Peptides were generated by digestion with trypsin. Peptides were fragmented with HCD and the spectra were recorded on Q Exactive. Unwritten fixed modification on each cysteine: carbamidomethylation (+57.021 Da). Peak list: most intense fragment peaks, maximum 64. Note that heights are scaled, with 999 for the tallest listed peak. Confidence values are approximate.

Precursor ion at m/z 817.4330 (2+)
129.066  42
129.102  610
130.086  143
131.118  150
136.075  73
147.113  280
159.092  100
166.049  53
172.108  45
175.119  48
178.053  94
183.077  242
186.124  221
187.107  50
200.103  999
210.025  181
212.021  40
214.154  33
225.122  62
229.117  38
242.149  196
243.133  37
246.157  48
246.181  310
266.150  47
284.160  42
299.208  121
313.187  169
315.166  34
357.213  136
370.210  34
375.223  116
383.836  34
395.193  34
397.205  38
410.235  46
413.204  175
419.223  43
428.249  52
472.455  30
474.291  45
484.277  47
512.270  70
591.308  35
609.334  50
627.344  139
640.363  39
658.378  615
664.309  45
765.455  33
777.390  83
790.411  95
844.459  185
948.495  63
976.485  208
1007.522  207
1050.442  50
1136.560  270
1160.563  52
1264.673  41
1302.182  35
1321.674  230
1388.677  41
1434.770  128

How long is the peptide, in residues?
Number of residues: 14.

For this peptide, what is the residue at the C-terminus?
Lysine, K.

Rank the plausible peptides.
AQLGKEYWPSVEVK, probability 99%

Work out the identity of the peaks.
| m/z | ion |
|---|---|
| 129.102 | y1-H2O |
| 130.086 | y1-NH3 |
| 136.075 | immonium Y |
| 147.113 | y1 |
| 159.092 | immonium W |
| 172.108 | a2 |
| 183.077 | b2-NH3 |
| 186.124 | internal-GK |
| 187.107 | internal-SV |
| 200.103 | b2 |
| 214.154 | internal-QL-CO |
| 229.117 | internal-VE |
| 242.149 | internal-QL |
| 246.181 | y2 |
| 266.150 | internal-PSV-H2O |
| 284.160 | internal-PSV |
| 299.208 | internal-LGK |
| 313.187 | b3 |
| 315.166 | internal-GKE |
| 357.213 | y3-H2O |
| 370.210 | b4 |
| 375.223 | y3 |
| 413.204 | internal-PSVE |
| 428.249 | internal-LGKE |
| 474.291 | y4 |
| 512.270 | internal-PSVEV |
| 609.334 | b6-H2O |
| 627.344 | b6 |
| 640.363 | y6-H2O |
| 658.378 | y6 |
| 790.411 | b7 |
| 844.459 | y7 |
| 948.495 | a8 |
| 976.485 | b8 |
| 1007.522 | y8 |
| 1136.560 | y9 |
| 1160.563 | b10 |
| 1264.673 | y10 |
| 1321.674 | y11 |
| 1388.677 | b12 |
| 1434.770 | y12 |